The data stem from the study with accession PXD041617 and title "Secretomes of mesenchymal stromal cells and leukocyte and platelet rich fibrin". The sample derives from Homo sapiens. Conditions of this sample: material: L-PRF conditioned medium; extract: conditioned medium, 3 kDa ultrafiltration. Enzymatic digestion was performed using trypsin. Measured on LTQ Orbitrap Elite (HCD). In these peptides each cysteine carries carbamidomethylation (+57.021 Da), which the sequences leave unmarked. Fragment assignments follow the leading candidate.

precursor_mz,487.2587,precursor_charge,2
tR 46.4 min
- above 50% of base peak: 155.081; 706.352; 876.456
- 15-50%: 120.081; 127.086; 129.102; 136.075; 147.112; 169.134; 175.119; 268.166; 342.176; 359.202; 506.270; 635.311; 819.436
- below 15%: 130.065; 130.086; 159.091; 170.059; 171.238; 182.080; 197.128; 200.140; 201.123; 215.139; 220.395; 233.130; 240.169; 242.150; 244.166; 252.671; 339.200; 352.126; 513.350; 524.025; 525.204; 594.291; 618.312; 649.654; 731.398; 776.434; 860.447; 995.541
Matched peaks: y6 at 706.352 | y8 at 876.456 | b2 at 155.081 | y4 at 506.270 | y5 at 635.311 | y7 at 819.436 | b3 at 268.166 | y1 at 175.119 | immonium F at 120.081 | y3-NH3 at 342.176 | y3 at 359.202 | a2 at 127.086 | a3 at 240.169 | b4 at 339.200 | internal GIA at 242.150
Candidate: PGIAEFPSR [99%]
Modified residues: none
Molecular formula: C44H68N12O13
Mass error: -0.0 ppm
Matched intensity: 69%
Bonds covered: 7 of 8
Source protein: Fibrinogen alpha chain (FGA, P02671)
Peptide ends: one end was not made by the enzyme
Order not shown by the fragments: P7-S8